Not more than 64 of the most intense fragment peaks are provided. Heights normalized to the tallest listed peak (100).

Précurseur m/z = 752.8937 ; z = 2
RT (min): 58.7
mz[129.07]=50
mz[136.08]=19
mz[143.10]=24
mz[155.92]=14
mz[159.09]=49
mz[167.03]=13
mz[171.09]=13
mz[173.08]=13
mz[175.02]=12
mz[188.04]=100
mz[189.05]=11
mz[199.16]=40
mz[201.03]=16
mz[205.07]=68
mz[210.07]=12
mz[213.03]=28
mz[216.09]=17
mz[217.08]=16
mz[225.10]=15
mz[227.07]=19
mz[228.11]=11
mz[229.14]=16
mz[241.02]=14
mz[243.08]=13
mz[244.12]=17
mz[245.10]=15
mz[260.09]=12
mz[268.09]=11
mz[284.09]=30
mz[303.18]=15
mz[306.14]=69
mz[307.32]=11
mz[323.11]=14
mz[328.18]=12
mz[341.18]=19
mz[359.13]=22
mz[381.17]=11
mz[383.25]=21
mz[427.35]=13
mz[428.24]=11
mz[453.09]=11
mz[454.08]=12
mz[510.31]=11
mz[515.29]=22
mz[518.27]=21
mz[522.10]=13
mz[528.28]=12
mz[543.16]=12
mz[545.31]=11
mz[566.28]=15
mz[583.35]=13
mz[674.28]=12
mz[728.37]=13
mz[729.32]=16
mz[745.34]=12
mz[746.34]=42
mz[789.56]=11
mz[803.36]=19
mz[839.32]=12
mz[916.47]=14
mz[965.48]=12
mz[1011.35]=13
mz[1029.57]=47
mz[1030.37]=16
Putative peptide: LLNNKYPDAVATW
Reliability: 99%
Modified residues: none; Elemental formula: C70H105N17O20; Error: +0.4 ppm; Explained intensity: 43%; Bonds covered: 7 of 12; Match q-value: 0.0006; Measured neutral mass: 1503.773 Da; Cleavage: one end was not made by the enzyme; Order not fixed by the main ion series: N4-K5, P7-A9, V10-A11
Fragment annotation:
* 136.08 = immonium Y
* 159.09 = immonium W
* 188.04 = y1-NH3
* 199.16 = a2
* 205.07 = y1
* 227.07 = b2
* 306.14 = y2
* 323.11 = b3-H2O
* 341.18 = b3
* 359.13 = y3-H2O
* 566.28 = b5-NH3
* 583.35 = b5
* 728.37 = b6-H2O
* 729.32 = b6-NH3
* 746.34 = b6
* 1029.57 = b9

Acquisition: Digestion enzyme: trypsin. Acquired with HCD fragmentation. The fragment scans are low resolution (about ±0.5 m/z).